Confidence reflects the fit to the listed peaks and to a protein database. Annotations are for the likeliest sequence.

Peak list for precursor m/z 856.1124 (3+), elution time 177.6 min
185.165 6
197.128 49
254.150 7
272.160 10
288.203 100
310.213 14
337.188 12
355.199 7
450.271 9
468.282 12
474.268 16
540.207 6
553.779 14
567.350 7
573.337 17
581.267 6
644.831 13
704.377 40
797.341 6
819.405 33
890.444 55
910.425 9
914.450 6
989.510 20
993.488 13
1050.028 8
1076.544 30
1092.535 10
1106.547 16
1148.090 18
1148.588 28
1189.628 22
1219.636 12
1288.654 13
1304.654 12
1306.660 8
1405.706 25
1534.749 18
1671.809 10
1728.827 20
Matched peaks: y2+ +LR 288.20, y4+ +AD 474.27, y5+ +V 573.34, y6+ +M 704.38, y7+ +D 819.41, y8+ +A 890.44, y9+ +V 989.51, y10+ +S 1076.54, y11+ +L 1189.63, y12+ +D 1304.65, y13+ +T 1405.71, y14+ +E 1534.75, y15+ +H 1671.81, y16+ +G 1728.83, y17++ +V 914.45, y19++ +SA 993.49, y20++ +I 1050.03, y22++ +PV 1148.09, b3+ +SAI 272.16, b5+ +PV 468.28, b3-H2O+ 254.15, b5-H2O+ 450.27, PV internal 197.13, IPV internal 310.21, PVISAV internal 567.35, y22++ iso1 1148.59
Best match: SAIPVISAVGHETDLSVADMVADLR (0.99)
Mods: none
Molecular formula: C110H184N30O38S
Precursor error: +1.8 ppm
Cleavages seen: 18 of 24
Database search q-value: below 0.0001
Protein: Exodeoxyribonuclease 7 large subunit (xseA, Q8KBF9)
Taxon: Chlorobaculum tepidum
Neutral mass: 2565.315 Da
Residues the ladder does not order: S1-I3, P4-V5, S7-A8, A22-D23, L24-R25

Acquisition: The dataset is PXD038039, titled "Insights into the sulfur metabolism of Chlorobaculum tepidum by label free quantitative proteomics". Species sampled: Chlorobaculum tepidum TLS. Sample conditions: material: whole cell lysate; time: 40 hours post incubation. Digested with trypsin. Frag. method: HCD.